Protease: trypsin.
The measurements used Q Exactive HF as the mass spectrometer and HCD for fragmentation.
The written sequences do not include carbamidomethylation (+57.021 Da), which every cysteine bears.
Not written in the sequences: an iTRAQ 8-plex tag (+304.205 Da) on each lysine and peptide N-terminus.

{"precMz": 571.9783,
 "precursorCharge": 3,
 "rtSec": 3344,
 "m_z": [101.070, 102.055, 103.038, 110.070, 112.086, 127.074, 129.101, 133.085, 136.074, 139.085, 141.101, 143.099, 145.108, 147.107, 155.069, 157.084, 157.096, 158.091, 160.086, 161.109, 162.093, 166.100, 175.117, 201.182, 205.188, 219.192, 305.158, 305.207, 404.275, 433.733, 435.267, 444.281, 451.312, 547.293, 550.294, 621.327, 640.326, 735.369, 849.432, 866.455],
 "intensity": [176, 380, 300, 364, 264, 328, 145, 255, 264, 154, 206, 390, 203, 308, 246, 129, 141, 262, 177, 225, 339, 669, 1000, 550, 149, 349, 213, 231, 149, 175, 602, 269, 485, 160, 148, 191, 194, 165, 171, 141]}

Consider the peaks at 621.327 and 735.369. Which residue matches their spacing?
The difference is 114.042, which corresponds to asparagine (N), residue mass 114.043.

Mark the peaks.
y1 +R at 175.117, y3 +LF at 435.267, y4 +D at 550.294, y5 +A at 621.327, y6 +N at 735.369, b4 at 866.455, b4++ at 433.733, b6++ +LN at 547.293, b8++ +AD at 640.326, y1-NH3 at 158.091, y2-NH3 at 305.158, b4-NH3 at 849.432, Imm-E at 102.055, Imm-R-NH3 at 112.086, cleaved tag at 305.207

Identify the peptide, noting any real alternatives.
* RFEELNADLFR, near certain, 99%

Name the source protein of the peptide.
Heat shock 70 kDa protein cognate 4 (Hsc70-4, P11147), residues 301 to 311.